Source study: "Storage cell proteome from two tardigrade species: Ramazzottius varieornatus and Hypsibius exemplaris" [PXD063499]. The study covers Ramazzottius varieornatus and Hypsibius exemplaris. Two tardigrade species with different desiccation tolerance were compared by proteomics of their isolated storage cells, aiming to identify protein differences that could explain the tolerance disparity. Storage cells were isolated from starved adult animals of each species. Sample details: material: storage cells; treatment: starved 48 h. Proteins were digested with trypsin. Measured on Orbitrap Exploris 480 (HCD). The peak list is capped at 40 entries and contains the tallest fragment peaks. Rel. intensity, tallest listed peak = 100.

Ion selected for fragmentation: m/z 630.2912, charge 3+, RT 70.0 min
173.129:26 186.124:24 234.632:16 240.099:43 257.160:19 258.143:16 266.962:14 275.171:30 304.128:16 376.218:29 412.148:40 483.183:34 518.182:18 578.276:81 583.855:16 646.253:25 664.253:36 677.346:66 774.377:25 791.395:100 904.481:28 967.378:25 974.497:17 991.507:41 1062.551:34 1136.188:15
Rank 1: EQGDAYYASLNVSDTQK (confidence 0.99)
Modifications: none
Monoisotopic mass: 1887.8487 Da
Cleavages seen: 9 of 16
Source protein: Immunoglobulin I-set domain-containing protein (BV898_00335, A0A1W0XFF9)
Position in protein: 61-77
Species: Hypsibius exemplaris
Measured neutral mass: 1887.852 Da
Explained peaks:
y2: 275.17
y3: 376.22
y5: 578.28
y6: 677.35
y7: 791.40
y8: 904.48
y9: 991.51
y10: 1062.55
b6: 664.25
y2-H2O: 257.16
y2-NH3: 258.14
y7-NH3: 774.38
y9-NH3: 974.50
b2-H2O: 240.10
b4-H2O: 412.15
b5-H2O: 483.18
b6-H2O: 646.25
b9-H2O: 967.38